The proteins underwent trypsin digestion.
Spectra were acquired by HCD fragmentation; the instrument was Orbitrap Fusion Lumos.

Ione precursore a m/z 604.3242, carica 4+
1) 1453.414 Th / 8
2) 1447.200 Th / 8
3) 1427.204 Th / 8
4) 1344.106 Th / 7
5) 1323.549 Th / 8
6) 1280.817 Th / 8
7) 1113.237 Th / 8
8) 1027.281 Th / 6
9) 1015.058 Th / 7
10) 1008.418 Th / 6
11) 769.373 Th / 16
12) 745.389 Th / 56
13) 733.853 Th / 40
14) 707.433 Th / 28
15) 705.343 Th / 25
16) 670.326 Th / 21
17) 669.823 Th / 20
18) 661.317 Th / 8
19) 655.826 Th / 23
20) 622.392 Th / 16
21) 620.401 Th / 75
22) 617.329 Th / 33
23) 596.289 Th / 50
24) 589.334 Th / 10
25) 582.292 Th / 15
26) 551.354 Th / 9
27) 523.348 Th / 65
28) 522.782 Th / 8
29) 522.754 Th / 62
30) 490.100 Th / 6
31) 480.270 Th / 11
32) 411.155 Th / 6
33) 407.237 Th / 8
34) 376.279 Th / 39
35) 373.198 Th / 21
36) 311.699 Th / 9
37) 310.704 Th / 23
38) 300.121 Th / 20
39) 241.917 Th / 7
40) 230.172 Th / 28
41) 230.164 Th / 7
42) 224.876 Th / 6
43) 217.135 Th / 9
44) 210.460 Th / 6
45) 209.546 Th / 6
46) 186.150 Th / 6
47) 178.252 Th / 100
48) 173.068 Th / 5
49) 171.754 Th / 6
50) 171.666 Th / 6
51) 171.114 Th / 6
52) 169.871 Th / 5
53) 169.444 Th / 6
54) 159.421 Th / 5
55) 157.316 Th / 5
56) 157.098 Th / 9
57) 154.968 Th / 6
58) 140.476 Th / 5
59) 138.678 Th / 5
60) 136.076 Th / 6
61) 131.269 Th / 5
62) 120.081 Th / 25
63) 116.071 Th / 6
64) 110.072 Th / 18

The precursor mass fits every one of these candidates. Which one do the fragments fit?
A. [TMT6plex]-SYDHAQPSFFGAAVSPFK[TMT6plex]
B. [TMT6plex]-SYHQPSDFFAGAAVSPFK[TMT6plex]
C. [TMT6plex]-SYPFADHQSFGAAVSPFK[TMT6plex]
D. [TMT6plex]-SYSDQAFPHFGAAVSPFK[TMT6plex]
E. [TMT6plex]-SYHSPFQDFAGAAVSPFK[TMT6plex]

Option B.

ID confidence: almost certain, 99%
Fragment ions:
376.279 y1 +K[TMT6plex]
523.348 y2 +F
620.401 y3 +P
310.704 y3^2
707.433 y4 +S
480.270 b2 +[TMT6plex]-SY
617.329 b3 +H
745.389 b4 +Q
373.198 b4^2
522.754 b7^2 +PSD
596.289 b8^2 +F
669.823 b9^2 +F
705.343 b10^2 +A
733.853 b11^2 +G
769.373 b12^2 +A
661.317 b9-17^2
589.334 a3
171.114 int(AV)
300.121 int(PSD)
110.072 H immonium
120.081 F immonium
136.076 Y immonium
230.172 cleaved tag
670.326 b9^2+i